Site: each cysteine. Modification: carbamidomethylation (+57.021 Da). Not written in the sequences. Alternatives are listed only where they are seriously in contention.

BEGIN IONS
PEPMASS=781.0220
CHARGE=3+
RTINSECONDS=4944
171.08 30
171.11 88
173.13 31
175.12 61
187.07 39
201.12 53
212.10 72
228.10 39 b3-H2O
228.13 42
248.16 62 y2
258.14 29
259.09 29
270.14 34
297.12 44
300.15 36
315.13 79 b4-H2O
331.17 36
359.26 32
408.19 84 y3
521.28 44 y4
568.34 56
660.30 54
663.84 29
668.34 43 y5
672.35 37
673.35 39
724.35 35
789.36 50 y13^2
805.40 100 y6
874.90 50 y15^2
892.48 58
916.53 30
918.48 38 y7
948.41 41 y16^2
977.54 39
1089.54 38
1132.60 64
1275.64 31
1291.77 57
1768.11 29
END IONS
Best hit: SASSIM(ox)GNGGECQQIHFICTK - moderate, 80% or SASSLM(ox)GNGGECQQIHFICTK - very weak, 5%
Leucine and isoleucine cannot be told apart here.
Measured neutral mass: 2340.044 Da

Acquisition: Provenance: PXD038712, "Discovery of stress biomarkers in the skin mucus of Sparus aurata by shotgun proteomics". Sample species: Sparus aurata. Recorded for this sample: material: skin mucus; treatment: hypoxia. Proteins were subjected to digestion with trypsin. Acquisition was done on Q Exactive.